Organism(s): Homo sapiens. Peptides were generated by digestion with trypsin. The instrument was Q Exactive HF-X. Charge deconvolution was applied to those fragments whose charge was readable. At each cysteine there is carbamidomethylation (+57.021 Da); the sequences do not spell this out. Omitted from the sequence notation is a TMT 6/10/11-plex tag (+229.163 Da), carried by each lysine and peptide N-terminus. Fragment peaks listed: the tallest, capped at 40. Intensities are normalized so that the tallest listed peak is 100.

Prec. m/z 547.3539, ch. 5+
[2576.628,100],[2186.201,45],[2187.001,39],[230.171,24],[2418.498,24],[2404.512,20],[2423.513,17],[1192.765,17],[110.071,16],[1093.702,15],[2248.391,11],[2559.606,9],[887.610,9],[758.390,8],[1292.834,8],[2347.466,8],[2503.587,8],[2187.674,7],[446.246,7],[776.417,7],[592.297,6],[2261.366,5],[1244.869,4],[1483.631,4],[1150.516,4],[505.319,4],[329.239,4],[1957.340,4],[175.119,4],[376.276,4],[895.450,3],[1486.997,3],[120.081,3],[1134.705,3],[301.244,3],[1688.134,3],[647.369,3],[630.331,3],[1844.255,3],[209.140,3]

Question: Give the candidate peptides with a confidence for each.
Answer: VFGNEIKLEKPKGK
Match probability: 99%

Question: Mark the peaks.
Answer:
120.081: F immonium
230.171: cleaved tag
301.244: a1
329.239: b1
376.276: y1
647.369: b4
776.417: b5
887.610: y4
1244.869: y5
1486.997: y7
1844.255: y8
1957.340: y9
2404.512: y13

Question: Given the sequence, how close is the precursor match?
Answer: With a calculated m/z of 547.3540, the error comes to -0.3 ppm.

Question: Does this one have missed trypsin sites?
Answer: Yes: after K7 and K12 (2 in all).

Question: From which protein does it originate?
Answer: Nucleolin (NCL, P19338), residues 371 to 384.

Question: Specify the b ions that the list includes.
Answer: b1, b4 and b5.